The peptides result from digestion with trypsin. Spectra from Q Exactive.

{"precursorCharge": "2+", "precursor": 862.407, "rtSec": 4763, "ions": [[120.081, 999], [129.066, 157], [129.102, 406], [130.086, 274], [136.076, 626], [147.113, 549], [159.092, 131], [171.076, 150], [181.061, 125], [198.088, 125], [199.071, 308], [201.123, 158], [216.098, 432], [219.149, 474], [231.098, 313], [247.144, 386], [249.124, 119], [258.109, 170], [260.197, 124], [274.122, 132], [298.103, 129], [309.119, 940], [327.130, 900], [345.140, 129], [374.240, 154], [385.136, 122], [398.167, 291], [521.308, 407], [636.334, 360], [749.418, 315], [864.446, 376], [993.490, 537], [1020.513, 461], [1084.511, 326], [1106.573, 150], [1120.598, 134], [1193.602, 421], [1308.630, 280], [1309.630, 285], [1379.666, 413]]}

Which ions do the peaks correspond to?
147.113: y(1) | 260.197: y(2) | 374.240: y(3) | 521.308: y(4) | 636.334: y(5) | 749.418: y(6) | 864.446: y(7) | 993.490: y(8) | 1106.573: y(9) | 1193.602: y(10) | 1308.630: y(11) | 1379.666: y(12) | 345.140: b(3) | 129.102: y(1)-H2O | 130.086: y(1)-NH3 | 199.071: b(2)-H2O | 327.130: b(3)-H2O | 398.167: b(4)-H2O | 198.088: internal SQ-H2O | 201.123: internal SL | 216.098: internal SQ | 120.081: Imm-F | 1309.630: y(11) iso1

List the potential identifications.
ESQADSLEDLDFNLK
Estimated confidence: 0.99

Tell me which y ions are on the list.
y1, y2, y3, y4, y5, y6, y7, y8, y9, y10, y11 and y12.

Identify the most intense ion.
The ion Imm-F accounts for m/z 120.081: the immonium ion of phenylalanine.

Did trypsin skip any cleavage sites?
Zero.